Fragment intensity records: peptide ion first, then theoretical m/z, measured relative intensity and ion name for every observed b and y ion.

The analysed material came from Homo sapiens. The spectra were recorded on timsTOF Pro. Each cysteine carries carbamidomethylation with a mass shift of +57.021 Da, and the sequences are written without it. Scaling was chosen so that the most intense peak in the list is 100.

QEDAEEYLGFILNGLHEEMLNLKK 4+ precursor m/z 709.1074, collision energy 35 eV
502.335	47	y4
571.305	57	y9^2
573.215	96	b5
656.358	94	y11^2
702.258	97	b6
713.380	58	y12^2
746.459	72	y6
769.922	92	y13^2
826.464	67	y14^2
865.321	67	b7
899.998	59	y15^2
928.509	8	y16^2
985.051	100	y17^2
1425.752	53	y12

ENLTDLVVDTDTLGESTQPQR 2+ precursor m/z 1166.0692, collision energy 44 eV
400.230	66	y3
528.289	35	y4
573.251	49	b5
629.337	99	y5
686.336	84	b6
716.369	80	y6
785.404	23	b7
845.411	35	y7
884.472	100	b8
902.433	75	y8
1015.517	58	y9
1116.564	76	y10
1332.639	47	y12
1429.706	55	b13
1447.666	71	y13
1546.734	35	y14

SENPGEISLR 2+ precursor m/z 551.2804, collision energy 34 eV
217.082	50	b2
375.235	51	y3
488.319	27	y4
617.362	44	y5
674.383	100	y6
771.436	59	y7
885.479	18	y8

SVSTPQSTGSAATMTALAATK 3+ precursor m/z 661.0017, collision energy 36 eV
319.198	41	y3
375.187	38	b4
503.319	43	y5
600.299	41	b6
675.404	100	y7
788.378	28	b8
803.909	51	y17^2
806.444	26	y8
907.492	32	y9
978.529	38	y10
1193.620	15	y13

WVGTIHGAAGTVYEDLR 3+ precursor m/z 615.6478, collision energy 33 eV
403.230	97	y3
532.273	67	y4
644.818	100	y12^2
695.336	75	y5
780.394	46	y15^2
794.404	33	y6
952.473	27	y8
1023.511	36	y9
1151.569	46	y11

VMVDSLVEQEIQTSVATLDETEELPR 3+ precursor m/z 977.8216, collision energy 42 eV
272.172	99	y2
445.212	45	b4
645.328	41	b6
686.851	100	y12^2
744.389	74	y6
744.396	35	b7
873.439	68	b8
988.458	89	y8
1001.497	92	b9
1101.542	63	y9
1130.540	23	b10
1200.611	47	y21^2
1273.627	57	y11
1371.682	77	b12
1459.728	83	y13

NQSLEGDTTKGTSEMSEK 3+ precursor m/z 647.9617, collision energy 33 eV
276.155	45	y2
330.141	57	b3
363.187	44	y3
498.737	64	y9^2
599.785	33	y11^2
623.271	40	y5
685.809	49	y13^2
710.303	34	y6
750.330	41	y14^2
806.872	100	y15^2
811.350	31	y7
850.388	47	y16^2
868.372	45	y8
996.467	36	y9
1313.589	26	y12

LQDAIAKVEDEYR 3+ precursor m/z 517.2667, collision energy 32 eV
242.150	61	b2
338.182	90	y2
357.177	62	b3
428.214	48	b4
467.225	68	y3
505.251	100	y8^2
597.312	77	y10^2
711.294	44	y5
810.363	66	y6
938.458	87	y7
1009.495	45	y8
1122.579	48	y9
1193.616	61	y10

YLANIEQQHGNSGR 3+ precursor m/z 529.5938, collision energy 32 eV
490.237	91	y5
563.273	100	y10^2
620.295	89	y11^2
627.296	98	y6
755.354	67	y7
883.413	55	y8
1012.456	66	y9

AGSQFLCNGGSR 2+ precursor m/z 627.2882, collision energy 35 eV
376.194	55	y4
491.225	100	b5
992.425	38	b10
1125.511	66	y10
1182.532	71	y11

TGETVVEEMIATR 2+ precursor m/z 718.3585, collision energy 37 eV
288.119	34	b3
347.204	68	y3
389.167	57	b4
488.235	34	b5
591.328	66	y5
716.346	80	b7
720.371	45	y6
849.413	100	y7
948.482	57	y8
1047.550	37	y9
1148.598	16	y10